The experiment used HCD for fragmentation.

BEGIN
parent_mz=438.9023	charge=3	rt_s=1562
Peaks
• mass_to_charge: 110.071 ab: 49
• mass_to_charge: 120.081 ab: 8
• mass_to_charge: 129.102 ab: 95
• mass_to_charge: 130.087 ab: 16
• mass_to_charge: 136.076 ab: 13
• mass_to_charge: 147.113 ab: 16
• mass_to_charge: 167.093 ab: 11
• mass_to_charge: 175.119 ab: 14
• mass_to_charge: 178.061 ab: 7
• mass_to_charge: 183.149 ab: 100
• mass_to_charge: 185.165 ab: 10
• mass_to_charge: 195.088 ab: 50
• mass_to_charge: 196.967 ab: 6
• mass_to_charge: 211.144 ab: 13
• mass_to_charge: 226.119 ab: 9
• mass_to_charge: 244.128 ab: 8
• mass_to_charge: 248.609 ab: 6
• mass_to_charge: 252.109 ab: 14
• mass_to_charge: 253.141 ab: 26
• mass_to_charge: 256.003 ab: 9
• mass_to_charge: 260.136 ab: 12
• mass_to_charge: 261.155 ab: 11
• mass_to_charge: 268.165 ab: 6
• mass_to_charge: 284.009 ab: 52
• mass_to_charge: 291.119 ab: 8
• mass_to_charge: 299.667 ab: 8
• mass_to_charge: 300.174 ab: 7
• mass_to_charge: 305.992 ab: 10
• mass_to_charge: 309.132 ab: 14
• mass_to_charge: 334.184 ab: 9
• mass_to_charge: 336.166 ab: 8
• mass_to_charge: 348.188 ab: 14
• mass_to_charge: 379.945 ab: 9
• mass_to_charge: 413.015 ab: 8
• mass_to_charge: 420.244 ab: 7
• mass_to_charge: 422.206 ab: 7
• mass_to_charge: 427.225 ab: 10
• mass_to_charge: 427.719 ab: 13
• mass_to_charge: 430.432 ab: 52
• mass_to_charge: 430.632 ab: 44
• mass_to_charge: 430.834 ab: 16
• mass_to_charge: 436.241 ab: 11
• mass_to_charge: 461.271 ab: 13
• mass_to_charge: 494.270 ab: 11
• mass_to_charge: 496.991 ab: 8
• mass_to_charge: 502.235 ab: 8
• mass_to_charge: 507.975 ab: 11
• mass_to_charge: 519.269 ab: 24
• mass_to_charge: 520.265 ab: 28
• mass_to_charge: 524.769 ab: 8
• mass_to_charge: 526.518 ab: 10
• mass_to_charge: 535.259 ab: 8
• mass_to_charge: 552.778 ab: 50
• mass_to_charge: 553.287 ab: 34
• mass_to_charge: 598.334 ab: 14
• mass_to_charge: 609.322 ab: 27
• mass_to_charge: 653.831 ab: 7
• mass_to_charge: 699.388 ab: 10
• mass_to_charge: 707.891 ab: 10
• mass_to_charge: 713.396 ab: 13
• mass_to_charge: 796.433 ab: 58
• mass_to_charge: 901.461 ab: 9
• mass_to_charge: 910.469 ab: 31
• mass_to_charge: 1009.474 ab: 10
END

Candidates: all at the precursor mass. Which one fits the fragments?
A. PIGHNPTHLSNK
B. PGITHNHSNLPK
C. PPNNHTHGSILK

A, namely PIGHNPTHLSNK.

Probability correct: 99%
What each peak is:
mz,ion
147.113,y1
261.155,y2
348.188,y3
461.271,y4
598.334,y5
299.667,y5^2
699.388,y6
796.433,y7
910.469,y8
552.778,y10^2
609.322,y11^2
211.144,b2
268.165,b3
519.269,b5
260.136,b5^2
427.719,b8^2
129.102,y1-18
130.087,y1-17
244.128,y2-17
502.235,b5-17
183.149,a2
167.093,int(GH-28)
195.088,int(GH)
252.109,int(HN)
309.132,int(GHN)
336.166,int(PTH)
110.071,immonium H